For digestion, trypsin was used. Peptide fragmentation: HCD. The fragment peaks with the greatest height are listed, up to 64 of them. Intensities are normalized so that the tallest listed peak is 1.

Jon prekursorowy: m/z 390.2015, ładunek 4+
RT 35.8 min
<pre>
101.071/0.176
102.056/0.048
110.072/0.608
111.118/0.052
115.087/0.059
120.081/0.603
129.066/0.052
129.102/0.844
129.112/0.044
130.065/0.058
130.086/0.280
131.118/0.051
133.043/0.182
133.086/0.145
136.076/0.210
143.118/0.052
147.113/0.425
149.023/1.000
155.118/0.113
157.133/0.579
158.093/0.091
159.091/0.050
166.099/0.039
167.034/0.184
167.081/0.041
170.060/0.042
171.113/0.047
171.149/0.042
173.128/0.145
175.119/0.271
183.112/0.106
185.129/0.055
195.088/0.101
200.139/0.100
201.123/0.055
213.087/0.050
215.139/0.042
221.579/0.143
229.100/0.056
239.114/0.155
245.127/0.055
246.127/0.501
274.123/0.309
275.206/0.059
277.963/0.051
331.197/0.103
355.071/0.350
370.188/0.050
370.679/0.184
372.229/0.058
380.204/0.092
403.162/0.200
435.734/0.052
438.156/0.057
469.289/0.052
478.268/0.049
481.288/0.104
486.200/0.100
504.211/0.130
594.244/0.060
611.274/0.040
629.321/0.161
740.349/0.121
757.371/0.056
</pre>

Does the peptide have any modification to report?
Yes, list carbamidomethylation on C1 and carbamidomethylation on C9.

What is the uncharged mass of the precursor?
That works out to 1556.777 Da: (m/z − 1.00728) × 4.

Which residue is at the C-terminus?
Lysine [K].

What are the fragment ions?
  129.102 y(1)-H2O
  110.072 H immonium
  246.127 a(2)
  147.113 y(1)
  274.123 b(2)
  130.086 y(1)-NH3
  403.162 b(3)
  370.679 y(6)-NH3(2+)
  133.043 a(1)
  101.071 Q immonium
  629.321 y(5)
  504.211 b(4)
  740.349 y(6)-NH3
  486.200 b(4)-H2O
  275.206 y(2)
  757.371 y(6)
  435.734 y(7)(2+)
  469.289 y(4)
  102.056 E immonium

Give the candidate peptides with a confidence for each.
{"C(+57.02)LETLAIQC(+57.02)GHKK": "99%"}

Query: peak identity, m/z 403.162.
m/z 403.162 is b(3): the first 3 residues (CLE), charge 1+.

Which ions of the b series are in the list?
b2, b3 and b4.

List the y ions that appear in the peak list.
y1, y2, y4, y5, y6 and y7.

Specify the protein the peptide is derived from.
Rho GTPase-activating protein 45 (ARHGAP45, Q92619), residues 739 to 751.